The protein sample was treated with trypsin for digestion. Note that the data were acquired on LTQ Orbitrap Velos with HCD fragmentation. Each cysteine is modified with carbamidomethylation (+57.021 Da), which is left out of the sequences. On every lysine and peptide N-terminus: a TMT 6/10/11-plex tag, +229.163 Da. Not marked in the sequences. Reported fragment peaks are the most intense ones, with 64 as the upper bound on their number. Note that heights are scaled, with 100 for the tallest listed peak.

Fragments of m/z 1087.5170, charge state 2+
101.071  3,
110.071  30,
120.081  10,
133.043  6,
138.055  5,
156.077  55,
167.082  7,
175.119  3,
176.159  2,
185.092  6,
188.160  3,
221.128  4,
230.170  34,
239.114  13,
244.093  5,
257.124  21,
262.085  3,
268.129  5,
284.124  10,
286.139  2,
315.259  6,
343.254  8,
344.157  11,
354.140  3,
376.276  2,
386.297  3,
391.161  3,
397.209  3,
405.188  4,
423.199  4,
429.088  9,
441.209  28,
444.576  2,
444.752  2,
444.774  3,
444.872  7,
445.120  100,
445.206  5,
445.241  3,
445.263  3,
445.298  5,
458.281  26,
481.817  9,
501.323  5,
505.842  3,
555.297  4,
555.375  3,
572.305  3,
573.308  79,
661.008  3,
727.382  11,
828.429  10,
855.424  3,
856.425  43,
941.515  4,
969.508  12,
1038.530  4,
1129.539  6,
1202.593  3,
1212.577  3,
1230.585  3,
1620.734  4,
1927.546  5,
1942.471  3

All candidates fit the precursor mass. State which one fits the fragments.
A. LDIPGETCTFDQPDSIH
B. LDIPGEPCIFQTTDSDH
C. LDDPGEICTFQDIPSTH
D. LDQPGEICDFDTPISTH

Choice C (LDDPGEICTFQDIPSTH).

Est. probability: 99%
Fragment matches: 101.071 = imm(Q), 110.071 = imm(H), 120.081 = imm(F), 133.043 = imm(C(cam)), 156.077 = y1, 167.082 = internal-PS-H2O, 185.092 = internal-PS, 230.170 = tag ion, 239.114 = y2-H2O, 244.093 = internal-QD, 257.124 = y2, 262.085 = internal-CT, 268.129 = internal-PST-H2O, 284.124 = internal-PGE, 286.139 = internal-PST, 315.259 = a1, 343.254 = b1, 344.157 = y3, 391.161 = internal-FQD, 397.209 = internal-PGEI, 423.199 = y4-H2O, 441.209 = y4, 458.281 = b2, 555.297 = b3-H2O, 573.308 = b3, 727.382 = b5, 828.429 = a6, 856.425 = b6, 941.515 = a7, 969.508 = b7, 1129.539 = b8, 1202.593 = a9, 1212.577 = b9-H2O, 1230.585 = b9, 1620.734 = b12